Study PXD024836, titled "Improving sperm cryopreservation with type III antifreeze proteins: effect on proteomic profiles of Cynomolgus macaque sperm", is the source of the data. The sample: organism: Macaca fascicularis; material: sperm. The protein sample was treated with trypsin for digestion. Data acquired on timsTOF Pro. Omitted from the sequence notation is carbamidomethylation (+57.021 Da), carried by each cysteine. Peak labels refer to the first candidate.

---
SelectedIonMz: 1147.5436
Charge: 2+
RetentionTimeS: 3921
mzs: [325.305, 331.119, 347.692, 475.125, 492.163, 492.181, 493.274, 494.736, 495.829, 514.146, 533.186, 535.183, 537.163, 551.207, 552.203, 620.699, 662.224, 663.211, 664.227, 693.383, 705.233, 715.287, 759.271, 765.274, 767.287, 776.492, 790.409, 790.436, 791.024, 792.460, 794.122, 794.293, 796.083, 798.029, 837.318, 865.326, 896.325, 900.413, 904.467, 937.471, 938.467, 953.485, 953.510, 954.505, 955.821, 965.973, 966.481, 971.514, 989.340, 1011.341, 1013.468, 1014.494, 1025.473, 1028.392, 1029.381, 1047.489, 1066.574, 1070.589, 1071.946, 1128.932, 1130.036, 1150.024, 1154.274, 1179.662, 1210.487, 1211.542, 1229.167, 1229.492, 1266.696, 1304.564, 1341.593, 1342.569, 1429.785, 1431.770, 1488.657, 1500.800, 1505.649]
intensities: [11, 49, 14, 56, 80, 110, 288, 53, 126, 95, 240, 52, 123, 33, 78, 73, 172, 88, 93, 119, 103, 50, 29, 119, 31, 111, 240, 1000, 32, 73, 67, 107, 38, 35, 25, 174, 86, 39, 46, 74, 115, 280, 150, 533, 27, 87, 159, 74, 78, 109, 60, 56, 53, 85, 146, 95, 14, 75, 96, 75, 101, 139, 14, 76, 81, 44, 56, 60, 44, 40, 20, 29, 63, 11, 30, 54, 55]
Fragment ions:
493.274	y4
533.186	b5-H2O
551.207	b5
662.224	b6-H2O
663.211	b6-NH3
693.383	y6
790.436	y7
794.293	b8
865.326	b9
953.510	y8
1028.392	b10
1066.574	y9
1179.662	y10
1210.487	b12-H2O
1266.696	y11
1341.593	b13
1429.785	y12
1500.800	y13
Shortlist:
#1 SNYGEEGGAYSLLYPTVFAQK (confidence 99%)
Mods: none
Molecular formula: C105H152N24O34
Mass error: -7.7 ppm
Intensity explained: 36%
Cleavages seen: 10 of 20
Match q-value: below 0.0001